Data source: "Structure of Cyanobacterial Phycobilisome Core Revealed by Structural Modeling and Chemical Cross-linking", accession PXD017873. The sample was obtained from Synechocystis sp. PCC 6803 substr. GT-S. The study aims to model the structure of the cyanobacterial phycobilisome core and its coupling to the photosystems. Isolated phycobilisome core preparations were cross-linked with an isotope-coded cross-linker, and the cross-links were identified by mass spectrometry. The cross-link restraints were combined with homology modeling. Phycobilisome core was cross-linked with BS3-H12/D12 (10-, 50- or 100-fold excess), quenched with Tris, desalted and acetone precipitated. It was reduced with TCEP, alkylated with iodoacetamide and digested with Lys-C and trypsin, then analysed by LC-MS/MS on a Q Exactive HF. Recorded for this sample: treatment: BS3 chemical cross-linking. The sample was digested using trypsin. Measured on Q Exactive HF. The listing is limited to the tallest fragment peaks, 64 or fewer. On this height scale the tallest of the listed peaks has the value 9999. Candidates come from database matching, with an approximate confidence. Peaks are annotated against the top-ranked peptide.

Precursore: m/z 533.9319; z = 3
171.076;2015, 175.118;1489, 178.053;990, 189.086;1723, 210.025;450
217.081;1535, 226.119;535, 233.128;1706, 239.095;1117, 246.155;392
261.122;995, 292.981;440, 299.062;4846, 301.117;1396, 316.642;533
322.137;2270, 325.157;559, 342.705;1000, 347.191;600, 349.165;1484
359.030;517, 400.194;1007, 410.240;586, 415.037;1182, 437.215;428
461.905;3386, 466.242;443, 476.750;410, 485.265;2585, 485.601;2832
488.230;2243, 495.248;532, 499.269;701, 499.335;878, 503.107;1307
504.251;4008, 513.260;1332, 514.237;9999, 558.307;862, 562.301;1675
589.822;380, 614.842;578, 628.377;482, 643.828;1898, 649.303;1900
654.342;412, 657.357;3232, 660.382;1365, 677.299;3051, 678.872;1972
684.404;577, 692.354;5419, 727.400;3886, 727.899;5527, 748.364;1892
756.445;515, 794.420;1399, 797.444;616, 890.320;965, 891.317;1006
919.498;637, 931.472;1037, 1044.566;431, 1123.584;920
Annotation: y4 = 499.335; y5 +E = 628.377; y7 +YQ = 919.498; y9 +GF = 1123.584; y9++ = 562.301; y10++ +Y = 643.828; y11++ +P = 692.354; y11+++ = 461.905; b2 +TD = 217.081; a2 = 189.086
Peptide call: TDPYGFYQEVRPK [0.99]
Modified residues: none; Chemical formula: C74H106N18O22; Bonds covered: 6 of 12; Organism: Synechocystis sp.; Precursor neutral mass: 1598.774 Da; Residues the ladder does not order: T1-D2, G5-F6, Y7-Q8, V10-K13
Likely co-fragmented peptide: RDQNYPGAIAIHHPNVAEK (4+, m/z 533.28): y3 = 347.191; b3 = 400.194; b4 = 514.237; y6 = 657.357; b5 = 677.299; y7 = 794.420; y8 = 931.472